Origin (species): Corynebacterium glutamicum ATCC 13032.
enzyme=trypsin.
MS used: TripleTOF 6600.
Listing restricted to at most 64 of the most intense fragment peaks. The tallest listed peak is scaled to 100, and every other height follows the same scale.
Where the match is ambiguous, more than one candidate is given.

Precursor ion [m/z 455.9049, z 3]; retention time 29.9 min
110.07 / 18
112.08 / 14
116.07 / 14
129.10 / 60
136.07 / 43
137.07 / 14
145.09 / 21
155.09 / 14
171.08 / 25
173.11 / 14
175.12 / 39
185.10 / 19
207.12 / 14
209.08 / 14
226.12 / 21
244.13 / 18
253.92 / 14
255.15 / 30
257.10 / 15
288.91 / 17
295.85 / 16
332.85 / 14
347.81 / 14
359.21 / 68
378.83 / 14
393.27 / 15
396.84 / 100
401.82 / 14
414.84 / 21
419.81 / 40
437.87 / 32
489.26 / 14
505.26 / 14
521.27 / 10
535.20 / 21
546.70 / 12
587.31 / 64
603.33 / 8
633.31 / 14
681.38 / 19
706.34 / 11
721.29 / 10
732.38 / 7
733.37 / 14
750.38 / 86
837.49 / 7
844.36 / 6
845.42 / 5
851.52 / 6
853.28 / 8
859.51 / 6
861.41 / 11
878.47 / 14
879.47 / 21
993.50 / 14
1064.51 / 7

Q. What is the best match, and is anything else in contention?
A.
* LSTADKYLDSPR, probability 99%

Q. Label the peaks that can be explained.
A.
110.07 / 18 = ?
112.08 / 14 = ?
116.07 / 14 = ?
129.10 / 60 = ?
136.07 / 43 = ?
137.07 / 14 = ?
145.09 / 21 = ?
155.09 / 14 = ?
171.08 / 25 = ?
173.11 / 14 = ?
175.12 / 39 = y1
185.10 / 19 = ?
207.12 / 14 = ?
209.08 / 14 = ?
226.12 / 21 = ?
244.13 / 18 = ?
253.92 / 14 = ?
255.15 / 30 = ?
257.10 / 15 = ?
288.91 / 17 = ?
295.85 / 16 = ?
332.85 / 14 = ?
347.81 / 14 = ?
359.21 / 68 = y3
378.83 / 14 = ?
393.27 / 15 = ?
396.84 / 100 = ?
401.82 / 14 = ?
414.84 / 21 = ?
419.81 / 40 = ?
437.87 / 32 = ?
489.26 / 14 = ?
505.26 / 14 = ?
521.27 / 10 = ?
535.20 / 21 = ?
546.70 / 12 = ?
587.31 / 64 = y5
603.33 / 8 = ?
633.31 / 14 = ?
681.38 / 19 = ?
706.34 / 11 = ?
721.29 / 10 = ?
732.38 / 7 = y6-H2O
733.37 / 14 = ?
750.38 / 86 = y6
837.49 / 7 = ?
844.36 / 6 = ?
845.42 / 5 = ?
851.52 / 6 = ?
853.28 / 8 = ?
859.51 / 6 = ?
861.41 / 11 = ?
878.47 / 14 = y7
879.47 / 21 = ?
993.50 / 14 = y8
1064.51 / 7 = ?

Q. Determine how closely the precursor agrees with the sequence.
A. Since the calculated m/z is 455.9051, the error works out to -0.5 ppm.

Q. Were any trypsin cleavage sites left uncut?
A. The peptide has 1, after K6.

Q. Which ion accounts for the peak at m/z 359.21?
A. The peak at m/z 359.21 is y3: the last 3 residues (SPR), charge 1+.